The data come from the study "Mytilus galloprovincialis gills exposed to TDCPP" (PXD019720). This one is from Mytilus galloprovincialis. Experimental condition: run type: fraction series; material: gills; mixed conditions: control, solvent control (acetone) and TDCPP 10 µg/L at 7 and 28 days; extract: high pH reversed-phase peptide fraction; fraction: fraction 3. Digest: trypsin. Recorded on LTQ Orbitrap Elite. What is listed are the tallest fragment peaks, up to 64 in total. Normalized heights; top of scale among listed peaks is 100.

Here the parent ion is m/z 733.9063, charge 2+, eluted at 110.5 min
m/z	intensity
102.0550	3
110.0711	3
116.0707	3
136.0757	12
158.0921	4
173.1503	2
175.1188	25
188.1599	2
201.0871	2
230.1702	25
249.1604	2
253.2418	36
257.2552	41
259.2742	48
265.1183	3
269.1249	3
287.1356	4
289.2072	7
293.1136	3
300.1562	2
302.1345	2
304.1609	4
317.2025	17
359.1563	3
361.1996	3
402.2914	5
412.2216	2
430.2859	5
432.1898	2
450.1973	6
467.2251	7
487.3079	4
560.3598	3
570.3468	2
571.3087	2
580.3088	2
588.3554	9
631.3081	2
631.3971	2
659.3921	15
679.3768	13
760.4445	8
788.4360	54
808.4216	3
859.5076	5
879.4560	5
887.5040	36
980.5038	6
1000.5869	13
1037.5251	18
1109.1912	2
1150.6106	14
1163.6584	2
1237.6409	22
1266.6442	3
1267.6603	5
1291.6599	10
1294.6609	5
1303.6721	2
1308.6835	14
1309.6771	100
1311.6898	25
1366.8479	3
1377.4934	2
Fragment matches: y1 (175.1188); y2 (304.1609); y3 (467.2251); y4 (580.3088); y5 (679.3768); y6 (808.4216); y7 (879.4560); y8 (980.5038); y9 (1037.5251); y10 (1150.6106); b1 (317.2025); b2 (430.2859); b3 (487.3079); b4 (588.3554); b5 (659.3921); b6 (788.4360); b7 (887.5040); b8 (1000.5869); b9 (1163.6584); y1-NH3 (158.0921); y2-NH3 (287.1356); y3-NH3 (450.1973); b4-H2O (570.3468); a1 (289.2072); a2 (402.2914); a4 (560.3598); a5 (631.3971); a6 (760.4445); a7 (859.5076); int. AE (201.0871); int. YE-CO (265.1183); int. YE (293.1136); int. AEV (300.1562); int. TAE (302.1345); int. GTAE (359.1563); Imm-E (102.0550); Imm-Y (136.0757); whole tag (230.1702)
Leading candidate: [TMT6plex]-SLGTAEVIYER
Certainty: secure
Mods: a TMT 6/10/11-plex tag on the N-terminus
Mass error: +0.1 ppm
Share of listed intensity explained: 51%
Bonds covered: 10 of 10
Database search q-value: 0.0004
Source protein: THO complex subunit 4 (MGAL_10B069846, A0A8B6CH34)
Location: 161-171
Taxon: Mytilus galloprovincialis
Neutral mass: 1465.798 Da
Order not shown by the fragments: none